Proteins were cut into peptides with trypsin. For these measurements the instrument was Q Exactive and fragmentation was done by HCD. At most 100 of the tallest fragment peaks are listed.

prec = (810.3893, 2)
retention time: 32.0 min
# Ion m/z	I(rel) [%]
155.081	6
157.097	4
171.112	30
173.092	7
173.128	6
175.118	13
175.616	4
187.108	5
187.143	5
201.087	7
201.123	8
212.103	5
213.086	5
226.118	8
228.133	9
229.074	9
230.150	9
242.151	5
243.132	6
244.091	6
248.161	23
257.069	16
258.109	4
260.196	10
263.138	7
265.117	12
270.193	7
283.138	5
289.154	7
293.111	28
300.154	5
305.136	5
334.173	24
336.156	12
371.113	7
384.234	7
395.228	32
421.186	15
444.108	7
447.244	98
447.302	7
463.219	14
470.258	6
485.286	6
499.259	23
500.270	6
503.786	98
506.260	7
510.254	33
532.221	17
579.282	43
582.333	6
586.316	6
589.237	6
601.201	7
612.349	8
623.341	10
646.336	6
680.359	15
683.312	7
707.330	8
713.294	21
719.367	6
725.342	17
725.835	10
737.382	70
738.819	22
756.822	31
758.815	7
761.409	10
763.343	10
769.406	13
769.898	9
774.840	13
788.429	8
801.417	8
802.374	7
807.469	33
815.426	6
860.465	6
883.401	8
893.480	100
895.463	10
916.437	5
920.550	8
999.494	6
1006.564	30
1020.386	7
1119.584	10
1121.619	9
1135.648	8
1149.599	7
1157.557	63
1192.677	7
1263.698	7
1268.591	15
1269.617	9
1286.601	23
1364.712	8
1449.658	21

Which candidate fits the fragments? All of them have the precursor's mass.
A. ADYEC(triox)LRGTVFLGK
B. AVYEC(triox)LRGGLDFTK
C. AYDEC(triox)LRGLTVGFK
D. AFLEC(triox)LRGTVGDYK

The answer is AVYEC(triox)LRGGLDFTK, option B. The b and y ions that match come to 0 for A, 19 for B, 0 for C and 1 for D.

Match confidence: 90%
Assigned peaks: [(893.480, "y8"), (503.786, "y9^2"), (447.244, "y8^2"), (737.382, "y7"), (1157.557, "y10"), (579.282, "y10^2"), (510.254, "y4"), (395.228, "y3"), (171.112, "b2"), (1006.564, "y9"), (293.111, "internal-YE"), (334.173, "b3"), (248.161, "y2"), (1286.601, "y11"), (1449.658, "y12"), (725.342, "y12^2"), (680.359, "y6"), (421.186, "internal-C(triox)LR"), (1268.591, "y11-H2O"), (463.219, "b4"), (265.117, "internal-YE-CO"), (623.341, "y5"), (230.150, "y2-H2O"), (228.133, "internal-GGL"), (883.401, "b7"), (444.108, "internal-YEC(triox)"), (384.234, "internal-LRGG"), (270.193, "internal-LR"), (263.138, "internal-VY"), (719.367, "y7-H2O")]